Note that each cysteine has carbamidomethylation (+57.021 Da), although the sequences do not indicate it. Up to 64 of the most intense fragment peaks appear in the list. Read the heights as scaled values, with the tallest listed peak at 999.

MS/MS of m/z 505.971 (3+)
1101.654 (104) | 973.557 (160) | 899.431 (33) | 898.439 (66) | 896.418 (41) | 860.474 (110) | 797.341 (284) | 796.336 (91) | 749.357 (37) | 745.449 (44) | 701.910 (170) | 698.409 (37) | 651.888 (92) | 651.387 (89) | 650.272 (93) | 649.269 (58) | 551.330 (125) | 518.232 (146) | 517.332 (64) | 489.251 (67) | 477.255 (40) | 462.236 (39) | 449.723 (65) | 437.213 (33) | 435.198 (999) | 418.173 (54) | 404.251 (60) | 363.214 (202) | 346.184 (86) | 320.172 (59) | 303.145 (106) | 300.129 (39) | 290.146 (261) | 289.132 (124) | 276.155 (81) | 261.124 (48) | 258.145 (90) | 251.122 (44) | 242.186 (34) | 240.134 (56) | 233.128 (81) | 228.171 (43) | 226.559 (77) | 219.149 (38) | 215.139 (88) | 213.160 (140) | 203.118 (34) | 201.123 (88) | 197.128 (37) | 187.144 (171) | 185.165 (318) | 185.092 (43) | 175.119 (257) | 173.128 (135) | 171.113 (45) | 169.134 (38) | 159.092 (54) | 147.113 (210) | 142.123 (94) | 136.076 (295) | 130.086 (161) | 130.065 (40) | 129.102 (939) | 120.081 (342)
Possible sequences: {"ITTVKLDEVLKEK": "almost certain, 99%"}
Molecular formula: C68H122N16O22
Backbone bonds with an ion: 10 of 12
Protein match: ATP-dependent 6-phosphofructokinase (pfkA, H9UET0)
Residues: 292-304
Organism: Fervidobacterium pennivorans
Neutral mass: 1514.891 Da
Stretches of unproven order: T3-V4, E8-V9
Fragment ions:
* 129.102 = y1-H2O+
* 147.113 = y1+
* 187.144 = a2+
* 701.910 = y12++
* 130.086 = y1-NH3+
* 973.557 = y8+
* 551.330 = y9++
* 860.474 = y7+
* 1101.654 = y9+
* 651.888 = y11++ isotope
* 258.145 = y2-H2O+
* 651.387 = y11++
* 215.139 = b2+
* 276.155 = y2+
* 517.332 = y4+
* 404.251 = y3+
* 745.449 = y6+
* 197.128 = b2-H2O+

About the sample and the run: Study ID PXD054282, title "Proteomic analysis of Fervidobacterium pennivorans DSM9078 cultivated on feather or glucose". The biological material was derived from Fervidobacterium pennivorans DSM 9078. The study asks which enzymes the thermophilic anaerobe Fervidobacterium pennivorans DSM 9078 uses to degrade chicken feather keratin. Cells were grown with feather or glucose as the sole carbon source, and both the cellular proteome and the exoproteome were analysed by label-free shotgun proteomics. Digestion was done with trypsin. Spectrometer: Orbitrap Exploris 480.